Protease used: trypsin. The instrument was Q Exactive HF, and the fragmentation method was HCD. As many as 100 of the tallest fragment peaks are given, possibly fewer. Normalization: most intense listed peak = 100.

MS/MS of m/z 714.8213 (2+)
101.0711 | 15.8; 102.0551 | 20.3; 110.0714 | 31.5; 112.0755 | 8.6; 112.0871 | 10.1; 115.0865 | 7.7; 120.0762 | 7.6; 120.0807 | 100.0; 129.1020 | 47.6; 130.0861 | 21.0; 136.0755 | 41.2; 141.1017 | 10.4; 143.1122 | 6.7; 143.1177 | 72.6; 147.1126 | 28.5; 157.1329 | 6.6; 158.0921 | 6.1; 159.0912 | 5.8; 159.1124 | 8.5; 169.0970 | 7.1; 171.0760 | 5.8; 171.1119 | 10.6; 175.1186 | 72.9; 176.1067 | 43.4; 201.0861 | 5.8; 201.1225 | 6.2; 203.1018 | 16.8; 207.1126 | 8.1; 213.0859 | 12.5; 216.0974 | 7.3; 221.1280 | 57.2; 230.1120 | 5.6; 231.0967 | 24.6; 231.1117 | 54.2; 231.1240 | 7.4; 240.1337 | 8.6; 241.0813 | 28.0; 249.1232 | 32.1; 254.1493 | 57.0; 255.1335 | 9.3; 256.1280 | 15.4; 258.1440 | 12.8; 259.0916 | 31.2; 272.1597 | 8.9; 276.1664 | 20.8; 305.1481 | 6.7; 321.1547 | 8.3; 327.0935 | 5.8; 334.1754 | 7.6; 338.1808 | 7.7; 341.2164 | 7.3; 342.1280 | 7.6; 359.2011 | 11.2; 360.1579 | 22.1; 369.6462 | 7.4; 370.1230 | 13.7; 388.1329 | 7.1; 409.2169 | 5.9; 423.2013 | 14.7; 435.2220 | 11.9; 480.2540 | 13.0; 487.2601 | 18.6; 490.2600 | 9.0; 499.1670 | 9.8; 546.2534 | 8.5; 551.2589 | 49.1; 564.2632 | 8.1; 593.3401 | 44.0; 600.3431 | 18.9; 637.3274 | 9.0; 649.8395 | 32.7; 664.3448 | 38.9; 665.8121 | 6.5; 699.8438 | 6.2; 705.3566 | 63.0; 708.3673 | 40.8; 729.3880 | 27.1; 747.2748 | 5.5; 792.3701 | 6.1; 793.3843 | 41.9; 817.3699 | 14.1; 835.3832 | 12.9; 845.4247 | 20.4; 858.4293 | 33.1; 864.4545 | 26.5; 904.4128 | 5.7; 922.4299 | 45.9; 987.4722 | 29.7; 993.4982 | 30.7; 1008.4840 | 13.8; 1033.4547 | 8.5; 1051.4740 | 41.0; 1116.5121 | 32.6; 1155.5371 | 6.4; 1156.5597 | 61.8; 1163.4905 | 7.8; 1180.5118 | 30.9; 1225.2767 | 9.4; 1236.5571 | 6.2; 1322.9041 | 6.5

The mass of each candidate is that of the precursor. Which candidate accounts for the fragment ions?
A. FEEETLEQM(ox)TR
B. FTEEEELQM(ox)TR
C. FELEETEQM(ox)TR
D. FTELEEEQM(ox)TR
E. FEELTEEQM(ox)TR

B = FTEEEELQM(ox)TR. b and y ions matched: 5 for A, 10 for B, 4 for C, 7 for D and 4 for E.

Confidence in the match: 99%
Fragment matches:
Q immonium	101.0711
E immonium	102.0551
R-17 immonium	112.0871
F immonium	120.0807
y1-17	158.0921
y1	175.1186
a2	221.1280
b2-18	231.1117
b2	249.1232
y2	276.1664
y3-64	359.2011
b3-18	360.1579
int EEE-18	370.1230
int EEE	388.1329
y3	423.2013
y4-64	487.2601
y4	551.2589
y5-64	600.3431
y5	664.3448
y6-64	729.3880
b6-18	747.2748
y6	793.3843
y7-64	858.4293
y7-18	904.4128
y7	922.4299
y8-64	987.4722
y8-18	1033.4547
y8	1051.4740
y9-64	1116.5121
y9-17	1163.4905
y9	1180.5118